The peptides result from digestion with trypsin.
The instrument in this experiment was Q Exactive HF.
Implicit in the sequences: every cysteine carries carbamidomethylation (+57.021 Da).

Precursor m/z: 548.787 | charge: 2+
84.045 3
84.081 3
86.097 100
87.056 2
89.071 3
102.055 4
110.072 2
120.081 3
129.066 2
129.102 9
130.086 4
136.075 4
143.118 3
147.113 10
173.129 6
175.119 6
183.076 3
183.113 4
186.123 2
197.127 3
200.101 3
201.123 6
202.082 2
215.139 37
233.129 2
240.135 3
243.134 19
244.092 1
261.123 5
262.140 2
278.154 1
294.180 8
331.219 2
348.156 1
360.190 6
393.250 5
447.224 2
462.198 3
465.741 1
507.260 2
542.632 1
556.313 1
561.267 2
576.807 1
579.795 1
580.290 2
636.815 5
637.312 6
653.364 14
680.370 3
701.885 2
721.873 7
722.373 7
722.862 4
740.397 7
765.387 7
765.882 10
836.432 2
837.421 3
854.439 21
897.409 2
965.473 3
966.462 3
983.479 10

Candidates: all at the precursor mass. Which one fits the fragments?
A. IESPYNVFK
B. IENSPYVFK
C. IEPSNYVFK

Final answer: B, IENSPYVFK.

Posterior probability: 99%
Labelled peaks: 84.045 = immonium E-H2O | 84.081 = immonium K-NH3 | 86.097 = immonium L/I | 87.056 = immonium N | 102.055 = immonium E | 120.081 = immonium F | 129.102 = y1-H2O+ | 130.086 = y1-NH3+ | 136.075 = immonium Y | 147.113 = y1+ | 202.082 = int. NS | 215.139 = a2+ | 233.129 = int. PY-CO | 243.134 = b2+ | 244.092 = int. EN | 261.123 = int. PY | 294.180 = y2+ | 348.156 = int. SPY | 360.190 = int. PYV | 393.250 = y3+ | 447.224 = int. SPYV | 462.198 = int. NSPY | 507.260 = int. PYVF | 556.313 = y4+ | 653.364 = y5+ | 740.397 = y6+ | 836.432 = y7-H2O+ | 837.421 = y7-NH3+ | 854.439 = y7+ | 965.473 = y8-H2O+ | 966.462 = y8-NH3+ | 983.479 = y8+